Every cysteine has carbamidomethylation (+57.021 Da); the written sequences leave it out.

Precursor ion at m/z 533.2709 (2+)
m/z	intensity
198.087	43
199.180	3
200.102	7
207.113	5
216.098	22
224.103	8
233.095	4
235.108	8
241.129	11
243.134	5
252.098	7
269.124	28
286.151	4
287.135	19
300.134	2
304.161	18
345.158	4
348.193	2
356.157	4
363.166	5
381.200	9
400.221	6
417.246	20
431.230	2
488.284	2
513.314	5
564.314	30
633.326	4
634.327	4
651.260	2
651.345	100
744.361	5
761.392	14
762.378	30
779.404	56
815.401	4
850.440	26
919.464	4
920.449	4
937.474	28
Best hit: GASAQSFIER
Estimated probability: 0.99
PTMs: none | Formula: C45H72N14O16 | Share of listed intensity explained: 89% | Bond coverage: 7 of 9 | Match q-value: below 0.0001 | Neutral mass: 1064.527 Da
Fragment matches: 651.345: y5, 779.404: y6, 198.087: b3-H2O, 762.378: b8, 564.314: y4, 937.474: y8, 269.124: b4-H2O, 850.440: y7, 216.098: b3, 417.246: y3, 287.135: b4, 304.161: y2, 761.392: y6-H2O, 381.200: y6-H2O++, 235.108: internal SF, 200.102: internal AQ, 400.221: y3-NH3, 207.113: internal SF-CO, 744.361: b8-H2O, 243.134: internal IE, 363.166: internal QSF, 920.449: y8-NH3, 286.151: y2-H2O, 919.464: y8-H2O, 345.158: internal QSF-H2O, 348.193: internal SFI

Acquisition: The digest was prepared with trypsin. Instrument used: Q Exactive. Fragmentation used: HCD.